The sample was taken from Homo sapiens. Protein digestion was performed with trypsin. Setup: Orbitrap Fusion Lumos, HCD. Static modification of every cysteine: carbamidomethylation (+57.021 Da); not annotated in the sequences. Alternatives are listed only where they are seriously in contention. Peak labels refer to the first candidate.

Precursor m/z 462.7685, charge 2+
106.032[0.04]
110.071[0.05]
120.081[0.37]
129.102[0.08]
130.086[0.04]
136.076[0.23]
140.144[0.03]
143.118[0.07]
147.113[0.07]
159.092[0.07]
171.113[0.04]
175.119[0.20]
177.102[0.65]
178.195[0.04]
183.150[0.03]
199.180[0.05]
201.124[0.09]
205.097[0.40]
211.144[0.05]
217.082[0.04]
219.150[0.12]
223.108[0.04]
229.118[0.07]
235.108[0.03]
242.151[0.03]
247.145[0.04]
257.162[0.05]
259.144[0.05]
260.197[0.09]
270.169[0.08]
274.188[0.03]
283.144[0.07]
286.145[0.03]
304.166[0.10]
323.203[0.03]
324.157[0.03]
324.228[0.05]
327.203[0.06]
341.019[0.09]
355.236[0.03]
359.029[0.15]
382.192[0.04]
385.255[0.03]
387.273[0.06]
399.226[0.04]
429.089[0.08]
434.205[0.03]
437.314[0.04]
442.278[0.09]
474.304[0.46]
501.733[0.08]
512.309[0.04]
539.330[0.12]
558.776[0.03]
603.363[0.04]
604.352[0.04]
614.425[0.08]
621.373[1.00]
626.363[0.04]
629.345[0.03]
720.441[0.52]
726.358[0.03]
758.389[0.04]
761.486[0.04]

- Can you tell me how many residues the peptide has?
  Its length is 8 residues.

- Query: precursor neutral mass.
  Result 923.522 Da; calc: (m/z − 1.00728) × 2.

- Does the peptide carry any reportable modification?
  No.

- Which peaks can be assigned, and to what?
  y1 +R 175.119
y2 +V 274.188
y3 +L 387.273
y4 +S 474.304
y5 +F 621.373
y6 +V 720.441
b2 +GF 205.097
b3 +V 304.166
y2-NH3 257.162
y5-H2O 603.363
y5-NH3 604.352
a2 177.102
int SL 201.124
int FV-CO 219.150
int FS 235.108
int FV 247.145
imm. F 120.081

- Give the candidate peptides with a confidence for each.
  GFVFSLVR
Est. probability: 0.99
Alternatives: none close

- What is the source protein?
  Dedicator of cytokinesis protein 6 (DOCK6, Q96HP0), residues 1011 to 1018.

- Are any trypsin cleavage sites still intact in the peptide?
  None were missed.

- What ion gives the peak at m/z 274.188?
  The peak at m/z 274.188 is assigned to y2, which represents the last 2 residues (VR), charge 1+.

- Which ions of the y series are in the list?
  y1, y2, y3, y4, y5 and y6.